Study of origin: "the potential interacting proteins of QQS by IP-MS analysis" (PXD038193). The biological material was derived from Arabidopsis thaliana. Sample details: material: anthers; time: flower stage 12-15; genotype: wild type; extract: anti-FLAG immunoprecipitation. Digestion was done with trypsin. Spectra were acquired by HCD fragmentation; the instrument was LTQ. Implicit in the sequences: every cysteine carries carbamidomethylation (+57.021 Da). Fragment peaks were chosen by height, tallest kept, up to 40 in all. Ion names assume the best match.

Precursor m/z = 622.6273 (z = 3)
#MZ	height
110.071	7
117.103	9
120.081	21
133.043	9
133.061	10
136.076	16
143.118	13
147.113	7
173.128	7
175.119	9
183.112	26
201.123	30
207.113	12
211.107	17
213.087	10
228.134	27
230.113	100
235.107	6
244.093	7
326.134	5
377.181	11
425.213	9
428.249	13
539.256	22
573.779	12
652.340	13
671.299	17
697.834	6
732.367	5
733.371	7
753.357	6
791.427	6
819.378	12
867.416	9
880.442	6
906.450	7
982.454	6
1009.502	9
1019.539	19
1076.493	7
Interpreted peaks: 110.07 is imm H, 120.08 is imm F, 136.08 is imm Y, 175.12 is y1, 201.12 is a2, 211.11 is b2-18, 326.13 is b3-18, 377.18 is internal QTF, 425.21 is y3, 539.26 is y4, 573.78 is y9^2, 652.34 is y5, 697.83 is y11^2, 753.36 is y12-17^2, 819.38 is y13^2, 880.44 is y7, 1009.50 is y8
Candidate: EVDQTFHEEVINYSR (prob. 0.99)
Mods: none; Molecular formula: C81H120N22O29; Share of listed intensity explained: 38%; Backbone bonds with an ion: 9 of 14; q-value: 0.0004; Neutral mass: 1864.860 Da; Order taken from the database: E1-V2, D3-Q4, T5-F6, E9-V10, Y13-S14